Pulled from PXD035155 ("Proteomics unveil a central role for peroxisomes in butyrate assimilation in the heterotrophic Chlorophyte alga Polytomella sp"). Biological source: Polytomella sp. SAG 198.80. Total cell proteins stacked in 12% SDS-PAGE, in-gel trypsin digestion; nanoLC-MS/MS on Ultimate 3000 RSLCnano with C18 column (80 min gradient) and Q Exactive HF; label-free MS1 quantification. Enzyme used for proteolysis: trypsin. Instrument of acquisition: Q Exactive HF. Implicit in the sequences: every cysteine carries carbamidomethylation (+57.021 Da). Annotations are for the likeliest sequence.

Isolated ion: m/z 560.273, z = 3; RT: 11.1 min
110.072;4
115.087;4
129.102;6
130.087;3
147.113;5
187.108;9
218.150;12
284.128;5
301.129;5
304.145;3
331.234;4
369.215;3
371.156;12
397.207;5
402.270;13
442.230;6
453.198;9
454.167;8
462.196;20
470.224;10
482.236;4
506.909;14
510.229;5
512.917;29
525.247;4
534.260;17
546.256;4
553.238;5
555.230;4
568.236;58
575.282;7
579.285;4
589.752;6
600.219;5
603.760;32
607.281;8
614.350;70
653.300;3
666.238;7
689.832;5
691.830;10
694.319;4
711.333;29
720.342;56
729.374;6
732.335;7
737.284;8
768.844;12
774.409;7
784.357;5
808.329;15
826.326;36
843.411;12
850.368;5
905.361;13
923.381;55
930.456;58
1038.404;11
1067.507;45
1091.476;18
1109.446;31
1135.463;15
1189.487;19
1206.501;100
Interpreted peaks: 147.113 = y(1) | 218.150 = y(2) | 331.234 = y(3) | 402.270 = y(4) | 614.350 = y(6) | 729.374 = y(7) | 930.456 = y(9) | 1067.507 = y(10) | 534.260 = y(10)(2+) | 691.830 = y(13)(2+) | 720.342 = y(14)(2+) | 512.917 = y(15)(3+) | 129.102 = y(1)-18 | 130.087 = y(1)-17 | 575.282 = y(11)-17(2+) | 711.333 = y(14)-18(2+) | 115.087 = a(2) | 371.156 = int(PGSE) | 397.207 = int(PDAI) | 454.167 = int(HSND) | 470.224 = int(PGSEV) | 607.281 = int(PGSEVH) | 110.072 = imm H
Peptide: AAPGSEVHSNDPDAIAK
Match probability: 0.99
Chemical formula: C70H111N21O27
Matched intensity: 42%
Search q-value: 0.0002
Measured neutral mass: 1677.797 Da